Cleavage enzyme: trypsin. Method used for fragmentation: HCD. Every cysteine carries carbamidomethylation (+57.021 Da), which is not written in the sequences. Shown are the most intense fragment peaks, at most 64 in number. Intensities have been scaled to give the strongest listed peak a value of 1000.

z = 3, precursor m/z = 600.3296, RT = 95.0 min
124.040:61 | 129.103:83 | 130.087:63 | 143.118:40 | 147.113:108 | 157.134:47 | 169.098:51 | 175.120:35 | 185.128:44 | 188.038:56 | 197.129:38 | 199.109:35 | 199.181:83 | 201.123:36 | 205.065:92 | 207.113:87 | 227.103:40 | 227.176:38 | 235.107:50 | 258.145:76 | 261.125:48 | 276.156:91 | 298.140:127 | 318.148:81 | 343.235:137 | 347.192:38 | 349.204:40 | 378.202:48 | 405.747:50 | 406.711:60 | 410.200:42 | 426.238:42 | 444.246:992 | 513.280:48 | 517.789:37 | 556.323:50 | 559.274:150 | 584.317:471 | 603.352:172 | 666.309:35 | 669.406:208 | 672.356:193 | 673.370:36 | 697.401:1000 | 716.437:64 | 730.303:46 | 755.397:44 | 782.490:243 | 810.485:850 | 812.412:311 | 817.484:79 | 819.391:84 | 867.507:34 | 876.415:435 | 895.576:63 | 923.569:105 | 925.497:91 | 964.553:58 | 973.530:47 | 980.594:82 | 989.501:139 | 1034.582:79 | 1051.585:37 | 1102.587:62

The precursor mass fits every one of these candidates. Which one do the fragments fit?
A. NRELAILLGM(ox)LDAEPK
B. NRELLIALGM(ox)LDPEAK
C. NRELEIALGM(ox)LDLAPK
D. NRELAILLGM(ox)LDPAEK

Answer: D
In terms of matched b and y ions, the counts are 17 for A, 14 for B, 5 for C and 19 for D.

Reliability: 0.99
Fragment ions:
y1 147.113
y2 276.156
y3 347.192
y4 444.246
y5 559.274
y6 672.356
y7 819.391
y7²⁺ 410.200
y8 876.415
y9 989.501
y10 1102.587
b4 513.280
b5 584.317
b6 697.401
b6²⁺ 349.204
b7 810.485
b7²⁺ 405.747
b8 923.569
b9 980.594
y1-H2O 129.103
y1-NH3 130.087
y2-H2O 258.145
y4-H2O 426.238
y7-CH4SO 755.397
y7-CH4SO²⁺ 378.202
y8-CH4SO 812.412
y9-CH4SO 925.497
a5 556.323
a6 669.406
a7 782.490
a8 895.576
LA-CO internal 157.134
PA internal 169.098
LA internal 185.128
IL-CO internal 199.181
GM(ox) internal 205.065
IL internal 227.176
M(ox)L internal 261.125
PAE internal 298.140
LGM(ox) internal 318.148
Likely also present: FSFTLPYPVK, charge 2, m/z 599.83; its peaks: b2 235.107, y3 343.235, y5 603.352, y6 716.437, y7 817.484, y8 964.553, y9 1051.585